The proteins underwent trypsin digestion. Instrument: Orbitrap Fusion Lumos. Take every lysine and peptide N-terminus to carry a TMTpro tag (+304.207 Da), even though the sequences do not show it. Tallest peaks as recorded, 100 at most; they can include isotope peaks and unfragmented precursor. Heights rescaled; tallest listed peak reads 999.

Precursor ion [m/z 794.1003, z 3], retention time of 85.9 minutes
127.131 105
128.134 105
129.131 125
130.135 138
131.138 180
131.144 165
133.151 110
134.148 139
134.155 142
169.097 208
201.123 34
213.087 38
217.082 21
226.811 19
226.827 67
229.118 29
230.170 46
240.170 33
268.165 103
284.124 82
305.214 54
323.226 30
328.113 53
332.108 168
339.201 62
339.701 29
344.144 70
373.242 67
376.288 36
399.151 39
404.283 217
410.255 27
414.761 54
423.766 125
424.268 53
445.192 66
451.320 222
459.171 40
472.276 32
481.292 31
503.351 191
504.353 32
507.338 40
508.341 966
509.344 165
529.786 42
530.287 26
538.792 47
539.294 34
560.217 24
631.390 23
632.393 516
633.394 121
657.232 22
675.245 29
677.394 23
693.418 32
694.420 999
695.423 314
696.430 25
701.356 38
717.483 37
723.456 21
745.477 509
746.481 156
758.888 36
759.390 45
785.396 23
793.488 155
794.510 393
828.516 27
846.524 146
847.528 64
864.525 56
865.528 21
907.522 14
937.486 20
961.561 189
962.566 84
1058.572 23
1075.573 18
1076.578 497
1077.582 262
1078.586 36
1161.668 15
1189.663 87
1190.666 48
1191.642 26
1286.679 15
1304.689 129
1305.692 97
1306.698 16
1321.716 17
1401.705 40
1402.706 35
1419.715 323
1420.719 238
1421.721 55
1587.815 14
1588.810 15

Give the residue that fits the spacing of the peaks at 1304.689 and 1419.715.
The gap amounts to 115.026; the matching residue is aspartate (D) at residue mass 115.027.

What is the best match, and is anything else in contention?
{"VVEITDDIDDPAVWGK": "almost certain, 99%"}

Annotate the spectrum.
451.320  y1
508.341  y2
694.420  y3
864.525  y5
481.292  y6(2+)
1191.642  y8
404.283  b1
503.351  b2
632.393  b3
745.477  b4
846.524  b5
1076.578  b7
1189.663  b8
1304.689  b9
1419.715  b10
1587.815  b12
677.394  y3-NH3
339.201  y3-NH3(2+)
758.888  y11-H2O(2+)
828.516  b5-H2O
1058.572  b7-H2O
1286.679  b9-H2O
1401.705  b10-H2O
376.288  a1
717.483  a4
1161.668  a8
169.097  internal PA
201.123  internal VE-CO
213.087  internal DP
217.082  internal TD
229.118  internal VE
268.165  internal PAV
284.124  internal DPA
328.113  internal DDP
332.108  internal TDD
344.144  internal DDI
399.151  internal DDPA
445.192  internal ITDD
459.171  internal DDID
305.214  tag ion
127.131  reporter ion
128.134  reporter ion
129.131  reporter ion
130.135  reporter ion
131.138  reporter ion
131.144  reporter ion
133.151  reporter ion
134.148  reporter ion
134.155  reporter ion
339.701  y3-NH3(2+) isotope
504.353  b2 isotope
509.344  y2 isotope
633.394  b3 isotope
695.423  y3 isotope
696.430  y3 2nd isotope
746.481  b4 isotope
759.390  y11-H2O(2+) isotope
847.528  b5 isotope
865.528  y5 isotope
1077.582  b7 isotope
1078.586  b7 2nd isotope
1190.666  b8 isotope
1305.692  b9 isotope
1306.698  b9 2nd isotope
1402.706  b10-H2O isotope
1420.719  b10 isotope
1421.721  b10 2nd isotope
1588.810  b12 isotope